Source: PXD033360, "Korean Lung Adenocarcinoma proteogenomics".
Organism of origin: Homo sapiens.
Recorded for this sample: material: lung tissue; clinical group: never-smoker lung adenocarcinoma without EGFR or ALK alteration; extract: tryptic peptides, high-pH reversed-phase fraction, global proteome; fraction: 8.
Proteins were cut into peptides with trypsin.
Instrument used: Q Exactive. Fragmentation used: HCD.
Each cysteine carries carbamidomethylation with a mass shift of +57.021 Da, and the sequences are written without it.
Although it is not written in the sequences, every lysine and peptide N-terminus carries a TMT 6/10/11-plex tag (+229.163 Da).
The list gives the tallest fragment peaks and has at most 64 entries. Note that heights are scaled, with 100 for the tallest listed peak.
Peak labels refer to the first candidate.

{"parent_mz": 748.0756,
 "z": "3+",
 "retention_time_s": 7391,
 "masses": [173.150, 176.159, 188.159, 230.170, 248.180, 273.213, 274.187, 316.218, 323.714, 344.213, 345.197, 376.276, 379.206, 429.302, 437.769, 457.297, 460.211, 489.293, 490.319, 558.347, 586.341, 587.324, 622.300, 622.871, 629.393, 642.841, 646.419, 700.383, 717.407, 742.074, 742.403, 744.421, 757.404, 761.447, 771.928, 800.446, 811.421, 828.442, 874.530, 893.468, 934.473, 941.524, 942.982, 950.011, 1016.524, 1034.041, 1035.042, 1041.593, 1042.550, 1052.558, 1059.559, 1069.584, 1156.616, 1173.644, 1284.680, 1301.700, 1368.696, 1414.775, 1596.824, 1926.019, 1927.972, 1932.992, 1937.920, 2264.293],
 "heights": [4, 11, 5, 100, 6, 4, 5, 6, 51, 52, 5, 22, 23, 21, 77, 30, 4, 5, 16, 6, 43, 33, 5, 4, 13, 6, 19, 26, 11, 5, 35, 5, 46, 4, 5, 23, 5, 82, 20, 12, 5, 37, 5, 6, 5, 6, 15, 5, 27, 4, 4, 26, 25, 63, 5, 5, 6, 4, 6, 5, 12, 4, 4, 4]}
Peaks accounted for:
* 376.28 = y1 +K
* 490.32 = y2 +N
* 646.42 = y3 +R
* 323.71 = y3^2
* 761.45 = y4 +D
* 874.53 = y5 +L
* 437.77 = y5^2
* 1173.64 = y8 +PSD
* 587.32 = y8^2
* 1301.70 = y9 +Q
* 1414.78 = y10 +L
* 771.93 = y12^2 +GA
* 893.47 = y14^2 +EN
* 950.01 = y15^2 +L
* 344.21 = b1 +N
* 457.30 = b2 +L
* 586.34 = b3 +E
* 700.38 = b4 +N
* 757.40 = b5 +G
* 828.44 = b6 +A
* 941.52 = b7 +L
* 1069.58 = b8 +Q
* 1368.70 = b11 +PSD
* 629.39 = y3-17
* 744.42 = y4-17
* 1059.56 = y7-17
* 1156.62 = y8-17
* 1284.68 = y9-17
* 642.84 = y9-17^2
* 811.42 = b6-17
* 1052.56 = b8-17
* 316.22 = a1
* 429.30 = a2
* 558.35 = a3
* 800.45 = a6
* 1041.59 = a8
* 742.07 = p-18^3
* 742.40 = p-17^3
* 230.17 = tag ion
Best hit: NLENGALQPSDLDRNK [99%]
Error: -3.1 ppm | Share of listed intensity explained: 83% | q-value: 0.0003 | Species: Homo sapiens | Order not shown by the fragments: P9-D11